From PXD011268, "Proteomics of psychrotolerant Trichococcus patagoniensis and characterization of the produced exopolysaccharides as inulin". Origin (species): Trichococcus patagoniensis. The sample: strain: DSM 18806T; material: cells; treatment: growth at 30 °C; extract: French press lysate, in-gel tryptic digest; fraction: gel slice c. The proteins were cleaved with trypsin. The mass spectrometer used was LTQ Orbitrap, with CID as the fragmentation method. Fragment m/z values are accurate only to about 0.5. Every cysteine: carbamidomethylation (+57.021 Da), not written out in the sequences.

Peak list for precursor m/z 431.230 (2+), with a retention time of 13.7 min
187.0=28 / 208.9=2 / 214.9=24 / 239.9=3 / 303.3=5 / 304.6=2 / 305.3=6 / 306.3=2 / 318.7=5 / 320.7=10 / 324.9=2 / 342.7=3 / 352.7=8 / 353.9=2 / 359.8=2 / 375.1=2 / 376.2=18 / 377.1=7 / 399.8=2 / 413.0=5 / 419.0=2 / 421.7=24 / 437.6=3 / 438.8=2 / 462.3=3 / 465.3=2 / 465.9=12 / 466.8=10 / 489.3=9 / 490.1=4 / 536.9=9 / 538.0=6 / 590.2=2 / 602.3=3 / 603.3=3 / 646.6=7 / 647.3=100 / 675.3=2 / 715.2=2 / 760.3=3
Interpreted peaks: 375.1 y(3) +PMK | 462.3 y(4) +S | 647.3 y(6) +GQ | 760.3 y(7) +L | 214.9 b(2) +TL | 715.2 b(7) | 187.0 a(2)
Potential peptides:
1. TLGQSPMK [very strong]
Elemental formula: C36H64N10O12S | Explained intensity: 47% | Species: Trichococcus patagoniensis | Precursor neutral mass: 860.445 Da | Order not fixed by the main ion series: G3-Q4, P6-M7